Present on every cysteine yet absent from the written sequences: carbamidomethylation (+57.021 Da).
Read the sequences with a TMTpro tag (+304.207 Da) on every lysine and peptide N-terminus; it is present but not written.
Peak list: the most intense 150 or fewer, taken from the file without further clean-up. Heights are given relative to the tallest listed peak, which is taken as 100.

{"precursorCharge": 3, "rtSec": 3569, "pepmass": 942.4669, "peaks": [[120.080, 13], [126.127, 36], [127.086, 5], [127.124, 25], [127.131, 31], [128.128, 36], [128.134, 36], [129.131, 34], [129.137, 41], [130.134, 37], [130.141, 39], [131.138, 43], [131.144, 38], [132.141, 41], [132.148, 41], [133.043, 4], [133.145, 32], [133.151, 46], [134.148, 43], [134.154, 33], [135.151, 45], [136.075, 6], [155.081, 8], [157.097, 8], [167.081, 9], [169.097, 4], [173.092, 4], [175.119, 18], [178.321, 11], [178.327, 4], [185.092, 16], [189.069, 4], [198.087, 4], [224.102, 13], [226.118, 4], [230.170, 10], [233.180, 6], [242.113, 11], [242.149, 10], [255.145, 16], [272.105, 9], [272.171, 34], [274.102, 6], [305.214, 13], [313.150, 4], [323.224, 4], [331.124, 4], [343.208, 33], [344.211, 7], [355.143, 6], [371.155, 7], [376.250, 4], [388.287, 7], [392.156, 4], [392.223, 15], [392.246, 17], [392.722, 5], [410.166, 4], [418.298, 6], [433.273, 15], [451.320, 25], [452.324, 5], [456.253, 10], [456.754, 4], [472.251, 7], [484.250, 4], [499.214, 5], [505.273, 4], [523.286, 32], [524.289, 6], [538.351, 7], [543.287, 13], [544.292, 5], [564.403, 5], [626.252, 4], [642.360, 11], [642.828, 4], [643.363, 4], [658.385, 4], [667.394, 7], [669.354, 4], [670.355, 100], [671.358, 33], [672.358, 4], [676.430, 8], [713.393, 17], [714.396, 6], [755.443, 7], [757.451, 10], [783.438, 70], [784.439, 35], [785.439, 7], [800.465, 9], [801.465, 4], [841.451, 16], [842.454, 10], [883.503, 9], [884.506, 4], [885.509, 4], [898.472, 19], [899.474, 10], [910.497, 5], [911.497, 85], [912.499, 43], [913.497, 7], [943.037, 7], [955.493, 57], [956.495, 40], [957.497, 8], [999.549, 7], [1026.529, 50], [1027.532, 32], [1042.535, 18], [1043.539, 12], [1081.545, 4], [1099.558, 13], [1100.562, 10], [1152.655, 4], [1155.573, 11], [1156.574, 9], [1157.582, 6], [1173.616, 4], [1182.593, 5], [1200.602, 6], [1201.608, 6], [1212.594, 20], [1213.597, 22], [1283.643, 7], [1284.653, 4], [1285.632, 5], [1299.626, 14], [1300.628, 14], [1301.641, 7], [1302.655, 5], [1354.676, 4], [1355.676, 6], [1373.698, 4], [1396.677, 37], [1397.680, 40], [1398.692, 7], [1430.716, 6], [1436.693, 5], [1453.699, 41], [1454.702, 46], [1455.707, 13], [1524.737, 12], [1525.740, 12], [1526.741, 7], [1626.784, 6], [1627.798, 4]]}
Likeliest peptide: SMFLQMGTTAGPSGEAGGGAGLAEAPR - 99%
Formula: C113[13C]7H194N32[15N]2O40S2 | Calculated mass: 2824.3809 Da | Error: -0.7 ppm | Intensity explained: 88% | Backbone bonds with an ion: 24 of 26 | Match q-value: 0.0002 | From protein: Neurabin-2 (PPP1R9B, Q96SB3) | Observed mass: 2824.379 Da
Annotated peaks:
ion	m/z
imm. F	120.08
tag reporter	126.13
internal GP-CO	127.09
tag reporter	127.12
tag reporter	127.13
tag reporter	128.13
tag reporter	128.13
tag reporter	129.13
tag reporter	129.14
tag reporter	130.13
tag reporter	130.14
tag reporter	131.14
tag reporter	131.14
tag reporter	132.14
tag reporter	132.15
tag reporter	133.15
tag reporter	133.15
tag reporter	134.15
tag reporter	134.15
tag reporter	135.15
internal GP	155.08
internal PS-CO	157.10
internal PS-H2O	167.08
internal AP	169.10
internal TA	173.09
y1	175.12
internal PS	185.09
internal MG	189.07
internal GPS-H2O	224.10
internal AGP	226.12
internal GPS	242.11
internal LQ	242.15
y2-NH3	255.15
y2	272.17
internal SGE	274.10
whole tag	305.21
internal AGPS	313.15
y3	343.21
y3 isotope	344.21
internal PSGE	371.16
b1	392.25
y4	472.25
internal PSGEAG	499.21
b2-H2O	505.27
b2	523.29
b2 isotope	524.29
y5	543.29
y5 isotope	544.29
a3	642.36
a3 isotope	643.36
b3	670.36
b3 isotope	671.36
b3 2nd isotope	672.36
y7	713.39
y7 isotope	714.40
a4	755.44
b4	783.44
b4 isotope	784.44
b4 2nd isotope	785.44
y9	841.45
y9 isotope	842.45
a5	883.50
a5 isotope	884.51
a5 2nd isotope	885.51
y10	898.47
y10 isotope	899.47
b5	911.50
b5 isotope	912.50
b5 2nd isotope	913.50
y11	955.49
y11 isotope	956.50
y11 2nd isotope	957.50
y12	1026.53
y12 isotope	1027.53
b6	1042.54
b6 isotope	1043.54
b7-H2O	1081.55
b7	1099.56
b7 isotope	1100.56
y13	1155.57
y13 isotope	1156.57
y13 2nd isotope	1157.58
b8-H2O	1182.59
b8	1200.60
b8 isotope	1201.61
y14	1212.59
y14 isotope	1213.60
b9-H2O	1283.64
b9-H2O isotope	1284.65
y15	1299.63
y15 isotope	1300.63
y15 2nd isotope	1301.64
y15 3rd isotope	1302.66
b10-H2O	1354.68
b10-H2O isotope	1355.68
y16	1396.68
y16 isotope	1397.68
y16 2nd isotope	1398.69
y17	1453.70
y17 isotope	1454.70
y17 2nd isotope	1455.71
y18	1524.74
y18 isotope	1525.74
y18 2nd isotope	1526.74

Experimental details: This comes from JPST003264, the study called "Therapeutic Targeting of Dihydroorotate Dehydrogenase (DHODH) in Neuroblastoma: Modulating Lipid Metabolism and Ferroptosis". organism=Homo sapiens. Sample conditions: strain: SK-N-BE(2)C; material: cells; medium: DMEM with 10% fetal bovine serum; mixed conditions: Regorafenib vs DMSO vehicle, DHODH shRNA knockdown vs LacZ control; fraction: fraction 7. The digest was prepared with trypsin. The instrument was Orbitrap Fusion Lumos, and the fragmentation method was HCD.